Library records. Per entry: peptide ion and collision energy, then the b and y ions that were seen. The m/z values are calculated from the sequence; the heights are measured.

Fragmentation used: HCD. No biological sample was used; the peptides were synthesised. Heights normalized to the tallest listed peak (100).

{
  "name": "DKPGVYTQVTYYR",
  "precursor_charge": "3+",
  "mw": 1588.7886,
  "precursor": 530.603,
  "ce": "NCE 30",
  "peaks": {"175.119": [9, "y1+"], "244.129": [12, "b2+"], "301.650": [6, "y4++"], "330.671": [1, "b6++"], "338.182": [14, "y2+"], "351.184": [1, "y5++"], "381.195": [4, "b7++"], "398.203": [1, "b4+"], "445.224": [2, "b8++"], "497.272": [15, "b5+"], "501.246": [33, "y3+"], "602.293": [100, "y4+"], "660.335": [15, "b6+"], "673.841": [6, "y11++"], "701.362": [54, "y5+"], "761.383": [7, "b7+"], "829.420": [16, "y6+"], "889.441": [18, "b8+"], "930.468": [6, "y7+"], "988.510": [3, "b9+"], "1093.531": [2, "y8+"]}
}

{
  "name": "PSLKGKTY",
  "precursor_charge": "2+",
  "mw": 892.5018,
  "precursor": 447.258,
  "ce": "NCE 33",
  "peaks": {"182.081": [77, "y1+"], "185.092": [69, "b2+"], "283.129": [57, "y2+"], "298.176": [24, "b3+"], "306.197": [18, "b6++"], "355.216": [9, "y6++"], "356.721": [53, "b7++"], "398.732": [41, "y7++"], "426.271": [18, "b4+"], "468.245": [51, "y4+"], "596.340": [78, "y5+"], "611.388": [27, "b6+"], "709.424": [45, "y6+"], "712.435": [19, "b7+"], "796.456": [100, "y7+"]}
}

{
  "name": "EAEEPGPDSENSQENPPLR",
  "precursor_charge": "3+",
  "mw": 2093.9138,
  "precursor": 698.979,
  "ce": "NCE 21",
  "peaks": {"175.119": [8, "y1+"], "241.658": [25, "y4++"], "330.130": [17, "b3+"], "459.172": [50, "b4+"], "482.309": [67, "y4+"], "596.352": [33, "y5+"], "693.318": [33, "y12++"], "725.394": [33, "y6+"], "818.882": [100, "y15++"], "1041.401": [17, "b10+"], "1155.444": [17, "b11+"]}
}

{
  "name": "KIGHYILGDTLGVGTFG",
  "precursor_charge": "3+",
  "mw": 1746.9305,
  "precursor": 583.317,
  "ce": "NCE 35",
  "peaks": {"218.637": [2, "b4++"], "223.108": [100, "y2+"], "242.186": [2, "b2+"], "299.208": [2, "b3+"], "300.169": [6, "b5++"], "324.155": [4, "y3+"], "356.711": [8, "b6++"], "381.177": [3, "y4+"], "413.253": [7, "b7++"], "436.267": [13, "b4+"], "441.763": [2, "b8++"], "499.277": [12, "b9++"], "549.801": [47, "b10++"], "599.330": [17, "b5+"], "606.343": [14, "b11++"], "634.854": [66, "b12++"], "684.388": [16, "b13++"], "712.414": [20, "b6+"], "712.898": [6, "b14++"], "763.422": [3, "b15++"], "825.498": [11, "b7+"], "882.520": [7, "b8+"], "997.547": [9, "b9+"], "1098.594": [12, "b10+"], "1211.678": [6, "b11+"], "1268.700": [16, "b12+"]}
}

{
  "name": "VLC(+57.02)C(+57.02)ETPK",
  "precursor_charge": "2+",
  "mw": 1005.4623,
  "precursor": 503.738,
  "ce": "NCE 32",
  "peaks": {"147.113": [3, "y1+"], "213.160": [18, "b2+"], "244.166": [21, "y2+"], "345.213": [9, "y3+"], "373.190": [3, "b3+"], "397.662": [17, "y6++"], "454.204": [12, "y7++"], "474.256": [5, "y4+"], "634.286": [24, "y5+"], "794.317": [100, "y6+"], "907.401": [26, "y7+"]}
}

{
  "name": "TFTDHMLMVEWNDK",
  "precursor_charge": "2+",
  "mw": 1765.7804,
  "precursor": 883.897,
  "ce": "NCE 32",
  "peaks": {"147.113": [50, "y1+"], "249.123": [17, "b2+"], "262.140": [56, "y2+"], "376.183": [78, "y3+"], "465.198": [13, "b4+"], "562.262": [81, "y4+"], "602.257": [54, "b5+"], "651.802": [54, "y10++"], "691.305": [54, "y5+"], "733.297": [100, "b6+"], "759.839": [37, "y12++"], "790.373": [53, "y6+"], "833.374": [17, "y13++"], "846.381": [65, "b7+"], "921.413": [57, "y7+"], "977.422": [48, "b8+"], "1034.498": [65, "y8+"], "1076.490": [40, "b9+"], "1165.538": [49, "y9+"], "1205.533": [50, "b10+"], "1302.597": [30, "y10+"]}
}

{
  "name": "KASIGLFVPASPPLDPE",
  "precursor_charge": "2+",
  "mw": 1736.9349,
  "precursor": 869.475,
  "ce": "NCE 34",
  "peaks": {"148.060": [2, "y1+"], "200.139": [1, "b2+"], "245.113": [100, "y2+"], "287.171": [2, "b3+"], "360.140": [14, "y3+"], "400.255": [3, "b4+"], "457.277": [2, "b5+"], "570.277": [5, "y5+"], "570.361": [6, "b6+"], "667.330": [40, "y6+"], "717.429": [11, "b7+"], "754.362": [2, "y7+"], "816.498": [31, "b8+"], "913.551": [1, "b9+"], "922.452": [4, "y9+"], "984.588": [3, "b10+"], "1071.620": [11, "b11+"]}
}